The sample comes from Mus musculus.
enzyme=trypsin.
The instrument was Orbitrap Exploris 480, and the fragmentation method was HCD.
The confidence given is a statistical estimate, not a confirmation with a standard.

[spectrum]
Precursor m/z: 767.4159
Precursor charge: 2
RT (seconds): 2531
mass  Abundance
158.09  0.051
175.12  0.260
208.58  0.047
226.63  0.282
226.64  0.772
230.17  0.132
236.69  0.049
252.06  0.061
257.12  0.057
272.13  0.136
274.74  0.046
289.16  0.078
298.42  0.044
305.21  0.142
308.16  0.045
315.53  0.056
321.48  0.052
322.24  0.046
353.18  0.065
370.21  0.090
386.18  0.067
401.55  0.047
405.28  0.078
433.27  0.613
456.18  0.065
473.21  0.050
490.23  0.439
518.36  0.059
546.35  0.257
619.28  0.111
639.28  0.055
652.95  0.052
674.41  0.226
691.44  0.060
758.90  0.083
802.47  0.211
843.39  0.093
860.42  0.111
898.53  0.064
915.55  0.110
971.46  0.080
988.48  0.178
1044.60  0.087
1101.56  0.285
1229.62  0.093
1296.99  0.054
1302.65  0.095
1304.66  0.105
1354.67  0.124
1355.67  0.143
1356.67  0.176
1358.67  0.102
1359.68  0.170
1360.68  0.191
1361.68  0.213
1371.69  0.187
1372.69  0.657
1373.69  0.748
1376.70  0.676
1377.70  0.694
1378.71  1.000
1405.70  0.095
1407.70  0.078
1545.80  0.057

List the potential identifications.
(tmtpro)-QIQQLESNNR - confident

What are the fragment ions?
y1-NH3 (158.09); y1 (175.12); y2-NH3 (272.13); y2 (289.16); whole tag (305.21); int. IQQ (370.21); y3-NH3 (386.18); a1 (405.28); b1 (433.27); y4-NH3 (473.21); y4 (490.23); a2 (518.36); b2 (546.35); y5 (619.28); b3 (674.41); parent-NH3 2+ (758.90); b4 (802.47); y7-NH3 (843.39); y7 (860.42); b5-NH3 (898.53); b5 (915.55); y8-NH3 (971.46); y8 (988.48); b6 (1044.60); y9 (1101.56)

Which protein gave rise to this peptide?
Rho-associated protein kinase 2 (Rock2, P70336), residues 591 to 600.